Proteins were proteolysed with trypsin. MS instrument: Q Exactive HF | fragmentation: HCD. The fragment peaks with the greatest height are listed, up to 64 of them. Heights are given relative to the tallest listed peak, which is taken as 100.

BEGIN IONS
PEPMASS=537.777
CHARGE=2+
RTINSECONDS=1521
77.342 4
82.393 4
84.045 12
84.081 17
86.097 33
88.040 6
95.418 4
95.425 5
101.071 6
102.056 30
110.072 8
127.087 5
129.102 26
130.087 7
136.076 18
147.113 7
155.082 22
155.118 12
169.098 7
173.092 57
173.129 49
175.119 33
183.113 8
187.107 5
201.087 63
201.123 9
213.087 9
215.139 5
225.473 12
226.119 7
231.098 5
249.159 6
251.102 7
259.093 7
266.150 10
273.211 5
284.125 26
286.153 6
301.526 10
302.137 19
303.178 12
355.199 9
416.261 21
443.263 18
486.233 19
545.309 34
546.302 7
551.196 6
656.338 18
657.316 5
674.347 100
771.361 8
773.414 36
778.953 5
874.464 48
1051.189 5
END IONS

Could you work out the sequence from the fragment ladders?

Precursor record: m/z 537.777 | charge 2+ | neutral mass 1073.539 Da.

Start at 19.018 (water plus a proton) and follow the y series from the C-terminus:
y1 175.119: +156.101 = R
y2 303.178: +128.059 = Q
y3 416.261: +113.083 = L/I
y4 545.309: +129.048 = E
y5 674.347: +129.038 = E
y6 773.414: +99.067 = V
y7 874.464: +101.050 = T
Going from the last y ion to the whole peptide (MH+): 200.08 = possibly A + E

b series read N-terminus first; origin at a proton (1.007):
b2 201.087: +200.080 = possibly A + E
b3 302.137: +101.050 = T

Combined: <gap 200.080>TVEELQR. These steps give only the mass of each gap. Mass does not tell L from I, so L stands for either.

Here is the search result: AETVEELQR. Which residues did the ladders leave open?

AE weighs 200.080, for the gap of 200.080.
The peptide's calculated mass is 1073.535 Da.

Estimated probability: 99%
Peaks accounted for:
ion	m/z
imm E-H2O	84.05
imm L/I	86.10
imm Q	101.07
imm E	102.06
a2+	173.09
int(TV-CO)	173.13
y1+	175.12
int(TV-H2O)	183.11
b2+	201.09
int(TV)	201.12
int(ET-H2O)	213.09
int(ET)	231.10
int(EE)	259.09
b3-H2O+	284.13
y2-NH3+	286.15
b3+	302.14
y2+	303.18
y3+	416.26
y4+	545.31
y5-H2O+	656.34
y5-NH3+	657.32
y5+	674.35
y6+	773.41
y7+	874.46